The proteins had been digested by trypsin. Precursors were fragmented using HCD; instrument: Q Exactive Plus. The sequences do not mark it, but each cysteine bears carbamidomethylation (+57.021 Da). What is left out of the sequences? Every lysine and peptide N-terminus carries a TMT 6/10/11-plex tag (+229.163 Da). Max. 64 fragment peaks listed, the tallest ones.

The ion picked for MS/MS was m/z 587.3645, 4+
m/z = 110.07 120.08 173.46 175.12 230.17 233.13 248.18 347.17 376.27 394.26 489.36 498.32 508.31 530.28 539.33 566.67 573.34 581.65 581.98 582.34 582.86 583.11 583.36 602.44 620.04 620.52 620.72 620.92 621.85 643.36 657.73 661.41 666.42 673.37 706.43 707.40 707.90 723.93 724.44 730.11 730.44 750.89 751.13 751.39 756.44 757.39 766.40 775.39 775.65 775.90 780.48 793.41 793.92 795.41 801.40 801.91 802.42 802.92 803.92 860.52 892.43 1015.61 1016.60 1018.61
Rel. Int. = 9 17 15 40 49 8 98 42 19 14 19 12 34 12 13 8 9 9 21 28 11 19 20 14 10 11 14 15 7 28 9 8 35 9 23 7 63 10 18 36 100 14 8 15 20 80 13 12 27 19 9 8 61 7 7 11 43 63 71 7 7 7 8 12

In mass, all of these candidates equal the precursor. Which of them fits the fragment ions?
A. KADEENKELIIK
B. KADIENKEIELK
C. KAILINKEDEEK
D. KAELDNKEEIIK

Select D (KAELDNKEEIIK). Matching the b and y ions to the spectrum gives 6 for A, 9 for B, 2 for C and 14 for D.

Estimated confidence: near certain
Annotated peaks: y1+ at 376.27 | y2+ at 489.36 | y3+ at 602.44 | y5+ at 860.52 | y7++ at 666.42 | y8++ at 723.93 | y9++ at 780.48 | b3++ at 394.26 | b5+ at 1015.61 | b5++ at 508.31 | b8+++ at 539.33 | b9+++ at 582.34 | b10+++ at 620.04 | b11+++ at 657.73 | prec-H2O++++ at 582.86 | prec-NH3++++ at 583.11 | whole tag at 230.17 | prec-NH3++++ isotope at 583.36